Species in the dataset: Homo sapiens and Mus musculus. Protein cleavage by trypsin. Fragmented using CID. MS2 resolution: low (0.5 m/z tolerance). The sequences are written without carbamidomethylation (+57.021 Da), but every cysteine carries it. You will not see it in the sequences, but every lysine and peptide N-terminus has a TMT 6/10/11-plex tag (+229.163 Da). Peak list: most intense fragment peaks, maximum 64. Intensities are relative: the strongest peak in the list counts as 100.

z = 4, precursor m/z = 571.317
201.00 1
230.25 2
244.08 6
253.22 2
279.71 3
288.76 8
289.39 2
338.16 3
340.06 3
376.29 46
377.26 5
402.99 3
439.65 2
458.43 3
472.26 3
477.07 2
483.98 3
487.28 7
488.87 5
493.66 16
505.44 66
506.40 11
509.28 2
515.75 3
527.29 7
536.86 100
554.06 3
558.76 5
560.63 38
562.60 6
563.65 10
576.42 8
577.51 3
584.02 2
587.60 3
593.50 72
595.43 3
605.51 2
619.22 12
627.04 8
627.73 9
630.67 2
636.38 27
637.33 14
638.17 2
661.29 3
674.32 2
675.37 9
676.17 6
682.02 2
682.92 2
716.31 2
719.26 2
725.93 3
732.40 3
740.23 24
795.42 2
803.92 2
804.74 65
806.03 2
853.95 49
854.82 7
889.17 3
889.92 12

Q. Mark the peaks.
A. b11(3+) at 536.86, b13(3+) at 593.50, y2 at 505.44, b11(2+) or y5 at 804.74, b12(2+) at 853.95, y1 at 376.29, b10(2+) at 740.23, b10(3+) at 493.66, b13(2+) at 889.92, b8(2+) or b3 at 619.22, y2 M+1 at 506.40, y4 or b9(2+) at 675.37, y3 at 576.42, y1 M+1 at 377.26, y3 M+1 at 577.51, b2 at 472.26, b4 at 732.40

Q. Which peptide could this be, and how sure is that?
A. ELFITHEHLEEVAEK (99%)